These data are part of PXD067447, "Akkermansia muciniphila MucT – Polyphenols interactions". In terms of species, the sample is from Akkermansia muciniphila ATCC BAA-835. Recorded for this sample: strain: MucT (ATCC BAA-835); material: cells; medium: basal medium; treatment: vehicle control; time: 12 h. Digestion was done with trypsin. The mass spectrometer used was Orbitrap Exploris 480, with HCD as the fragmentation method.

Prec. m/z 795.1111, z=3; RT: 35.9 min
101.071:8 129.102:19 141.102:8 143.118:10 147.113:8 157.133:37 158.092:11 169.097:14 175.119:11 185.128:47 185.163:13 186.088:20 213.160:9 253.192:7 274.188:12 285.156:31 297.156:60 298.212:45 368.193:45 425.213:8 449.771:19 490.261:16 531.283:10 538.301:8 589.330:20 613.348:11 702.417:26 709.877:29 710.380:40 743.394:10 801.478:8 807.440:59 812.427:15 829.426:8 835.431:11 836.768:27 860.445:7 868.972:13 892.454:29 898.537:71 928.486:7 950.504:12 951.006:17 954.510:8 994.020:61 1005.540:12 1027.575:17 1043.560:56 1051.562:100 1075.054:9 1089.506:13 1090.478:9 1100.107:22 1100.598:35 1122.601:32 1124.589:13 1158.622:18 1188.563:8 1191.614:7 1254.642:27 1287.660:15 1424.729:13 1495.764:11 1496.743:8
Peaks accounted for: 175.119 (y1 +R) | 274.188 (y2 +V) | 490.261 (y4 +SE) | 589.330 (y5 +V) | 702.417 (y6 +L) | 801.478 (y7 +V) | 898.537 (y8 +P) | 449.771 (y8²⁺) | 1027.575 (y9 +E) | 1158.622 (y10 +M) | 1287.660 (y11 +E) | 1424.729 (y12 +H) | 1495.764 (y13 +A) | 812.427 (y14²⁺ +K) | 868.972 (y15²⁺ +L) | 950.504 (y16²⁺ +Y) | 994.020 (y17²⁺ +S) | 1043.560 (y18²⁺ +V) | 1100.107 (y19²⁺ +I) | 185.128 (b2 +AL) | 298.212 (b3 +I) | 613.348 (b11²⁺) | 743.394 (b13²⁺ +ME) | 158.092 (y1-NH3) | 157.133 (a2) | 185.163 (int. IV-CO) | 213.160 (int. IV) | 951.006 (y16²⁺ 13C)
Likeliest peptide: ALIVSYLKAHEMEPVLVSEVR
Match confidence: 0.99
Modifications: none | Theoretical neutral mass: 2382.2981 Da | Cleavages seen: 18 of 20 | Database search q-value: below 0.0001 | From protein: Phospholipid/glycerol acyltransferase (Amuc_0593, B2UPF3) | Order not fixed by the main ion series: A1-L2, S18-E19
Probable second peptide in the scan: GIPAQAPFPGPYFVK (2+, m/z 794.93): 147.113 (y1) | 538.301 (b6) | 807.440 (y7) | 954.510 (y8) | 1051.562 (y9) | 1122.601 (y10)